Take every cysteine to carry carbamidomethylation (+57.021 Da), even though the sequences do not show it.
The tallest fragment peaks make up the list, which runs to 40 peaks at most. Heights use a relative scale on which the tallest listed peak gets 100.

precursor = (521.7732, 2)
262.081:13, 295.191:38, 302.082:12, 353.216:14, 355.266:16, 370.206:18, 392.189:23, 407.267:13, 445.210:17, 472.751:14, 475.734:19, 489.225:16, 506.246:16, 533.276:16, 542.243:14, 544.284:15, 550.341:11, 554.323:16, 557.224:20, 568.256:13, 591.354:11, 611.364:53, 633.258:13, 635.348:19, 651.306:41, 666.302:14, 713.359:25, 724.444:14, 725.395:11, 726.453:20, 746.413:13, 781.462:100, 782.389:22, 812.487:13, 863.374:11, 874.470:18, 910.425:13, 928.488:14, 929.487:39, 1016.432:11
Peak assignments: b2+ at 262.08, b3-NH3+ at 302.08, y3+ at 407.27, y4+ at 554.32, y5+ at 611.36, y6+ at 724.44, y7+ at 781.46, y8+ at 928.49
Assignment: NM[+15.9949]GLGFLFK
Estimated confidence: confident
Chemical formula: C49H75N11O12S
Precursor error: +0.1 ppm
Bond coverage: 6 of 8

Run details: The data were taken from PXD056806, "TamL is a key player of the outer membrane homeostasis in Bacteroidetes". The sample analysed here came from Flavobacterium johnsoniae. The sample: medium: CYE medium. Protease: trypsin. Acquisition was done on timsTOF Pro.